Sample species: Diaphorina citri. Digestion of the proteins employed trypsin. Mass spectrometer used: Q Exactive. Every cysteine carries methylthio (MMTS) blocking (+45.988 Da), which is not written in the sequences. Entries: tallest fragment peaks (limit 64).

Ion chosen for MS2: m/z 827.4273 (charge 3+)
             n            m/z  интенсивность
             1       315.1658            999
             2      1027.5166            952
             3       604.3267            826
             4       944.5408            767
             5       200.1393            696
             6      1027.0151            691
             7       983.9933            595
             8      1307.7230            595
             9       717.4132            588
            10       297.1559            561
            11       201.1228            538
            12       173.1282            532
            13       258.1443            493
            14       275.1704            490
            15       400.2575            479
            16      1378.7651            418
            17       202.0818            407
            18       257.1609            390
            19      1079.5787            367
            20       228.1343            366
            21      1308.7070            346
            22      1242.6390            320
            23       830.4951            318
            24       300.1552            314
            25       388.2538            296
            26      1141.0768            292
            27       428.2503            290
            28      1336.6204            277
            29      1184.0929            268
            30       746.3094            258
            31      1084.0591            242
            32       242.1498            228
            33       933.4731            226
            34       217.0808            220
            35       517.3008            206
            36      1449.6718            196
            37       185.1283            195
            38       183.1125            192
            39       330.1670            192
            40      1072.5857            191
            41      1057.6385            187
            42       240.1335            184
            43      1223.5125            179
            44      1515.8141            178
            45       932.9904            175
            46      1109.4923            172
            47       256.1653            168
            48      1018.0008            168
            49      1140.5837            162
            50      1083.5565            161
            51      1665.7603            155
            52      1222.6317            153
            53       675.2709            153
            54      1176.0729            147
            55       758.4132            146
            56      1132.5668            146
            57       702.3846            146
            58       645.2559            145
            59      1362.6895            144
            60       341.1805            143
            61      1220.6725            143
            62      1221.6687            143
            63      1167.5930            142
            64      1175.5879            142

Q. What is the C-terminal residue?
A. K, lysine.

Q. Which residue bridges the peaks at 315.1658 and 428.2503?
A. The residue mass of leucine or isoleucine (L/I) is 113.0841, which matches the gap of 113.0845.

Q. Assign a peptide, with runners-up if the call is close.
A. LSNLSTGYEHASYINLLSEIQK (prob. 99%)

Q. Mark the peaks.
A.
275.17,y2
388.25,y3
517.30,y4
604.33,y5
717.41,y6
830.50,y7
944.54,y8
1057.64,y9
1220.67,y10
1307.72,y11
1378.77,y12
1515.81,y13
758.41,y13^2+
932.99,y16^2+
1027.02,y18^2+
1083.56,y19^2+
1140.58,y20^2+
1184.09,y21^2+
201.12,b2
315.17,b3
428.25,b4
1167.59,b21^2+
257.16,y2-H2O
258.14,y2-NH3
1018.00,y18-H2O^2+
1175.59,y21-NH3^2+
183.11,b2-H2O
297.16,b3-H2O
173.13,a2
400.26,a4
200.14,NL-CO internal
202.08,SN internal
217.08,SE internal
228.13,NL internal
242.15,IQ internal
330.17,LSE internal
1027.52,y18^2+ M+1
1084.06,y19^2+ M+1
1141.08,y20^2+ M+1
1221.67,y10 M+1

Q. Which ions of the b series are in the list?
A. b2, b3, b4 and b21.

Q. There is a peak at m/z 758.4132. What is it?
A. m/z 758.4132 is labelled y13^2+, which refers to the last 13 residues (HASYINLLSEIQK), charge 2+.